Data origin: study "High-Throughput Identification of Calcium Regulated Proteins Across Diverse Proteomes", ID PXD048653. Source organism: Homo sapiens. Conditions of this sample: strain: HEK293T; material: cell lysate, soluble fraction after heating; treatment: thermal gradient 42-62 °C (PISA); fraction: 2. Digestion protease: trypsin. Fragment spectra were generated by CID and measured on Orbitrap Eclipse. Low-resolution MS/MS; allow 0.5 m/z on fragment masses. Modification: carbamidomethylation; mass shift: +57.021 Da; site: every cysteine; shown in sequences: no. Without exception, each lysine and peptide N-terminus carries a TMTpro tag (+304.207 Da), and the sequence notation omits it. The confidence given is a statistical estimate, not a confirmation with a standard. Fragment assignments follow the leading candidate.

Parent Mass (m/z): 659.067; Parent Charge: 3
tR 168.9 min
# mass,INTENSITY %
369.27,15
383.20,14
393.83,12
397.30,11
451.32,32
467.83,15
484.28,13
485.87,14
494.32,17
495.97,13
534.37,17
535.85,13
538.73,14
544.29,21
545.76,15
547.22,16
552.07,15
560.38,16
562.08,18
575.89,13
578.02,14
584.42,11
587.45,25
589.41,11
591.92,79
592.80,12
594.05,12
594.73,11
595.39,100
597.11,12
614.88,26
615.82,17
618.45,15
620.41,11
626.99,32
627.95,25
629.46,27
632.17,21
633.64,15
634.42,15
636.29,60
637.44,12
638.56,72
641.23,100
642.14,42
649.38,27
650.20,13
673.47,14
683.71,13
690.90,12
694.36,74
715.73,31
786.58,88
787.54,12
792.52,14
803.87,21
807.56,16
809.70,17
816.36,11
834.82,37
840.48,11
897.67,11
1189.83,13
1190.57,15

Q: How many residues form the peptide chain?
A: 16 residues.

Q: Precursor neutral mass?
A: It is 1974.179 Da, since (m/z − 1.00728) × 3 gives that value.

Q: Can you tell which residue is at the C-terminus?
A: Arginine, written R.

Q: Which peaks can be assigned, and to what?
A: y3+ 369.27; y6+ 694.36; y11+ 1189.83; y11++ 595.39; y15++ 807.56; b3+ 560.38; b4+ 673.47; b5+ 786.58; b9++ 591.92; b10++ 641.23; b5+ M+1 787.54

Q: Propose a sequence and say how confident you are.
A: GVVLLPGIEVPDLPPR (secure)

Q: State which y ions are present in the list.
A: y3, y6, y11 and y15.